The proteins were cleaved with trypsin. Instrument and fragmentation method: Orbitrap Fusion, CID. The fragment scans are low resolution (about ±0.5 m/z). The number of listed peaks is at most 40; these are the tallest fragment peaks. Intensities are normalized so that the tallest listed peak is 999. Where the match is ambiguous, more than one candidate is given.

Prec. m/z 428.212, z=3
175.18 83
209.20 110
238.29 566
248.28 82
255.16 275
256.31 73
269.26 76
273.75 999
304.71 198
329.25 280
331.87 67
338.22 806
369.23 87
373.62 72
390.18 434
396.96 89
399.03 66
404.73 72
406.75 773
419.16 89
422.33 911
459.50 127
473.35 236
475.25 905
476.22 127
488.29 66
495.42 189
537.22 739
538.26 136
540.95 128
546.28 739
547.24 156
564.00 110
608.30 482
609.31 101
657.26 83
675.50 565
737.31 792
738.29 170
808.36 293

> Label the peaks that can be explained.
273.75 (y4^2) | 422.33 (prec-H2O^3) | 475.25 (y3) | 338.22 (y2) | 737.31 (b4) | 546.28 (y4) | 537.22 (b2) | 238.29 (y3^2) | 608.30 (b3) | 390.18 (b1) | 808.36 (b5) | 329.25 (y5-H2O^2) | 473.35 (b6^2) | 304.71 (b3^2) | 738.29 (b4 isotope) | 547.24 (y4 isotope) | 538.26 (b2 isotope) | 476.22 (y3 isotope) | 609.31 (b3 isotope) | 369.23 (b4^2) | 175.18 (y1) | 657.26 (y5-H2O) | 269.26 (b2^2) | 404.73 (b5^2) | 373.62 (y6^2)

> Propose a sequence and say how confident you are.
[TMT6plex]-C[Carbamidomethyl]FAEAHYR 0.99

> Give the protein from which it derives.
Ecotropic viral integration site 5 protein (PAPYR_11138, A0ABQ8U7C1), residues 475 to 482.

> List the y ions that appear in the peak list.
y1, y2, y3, y4 and y6.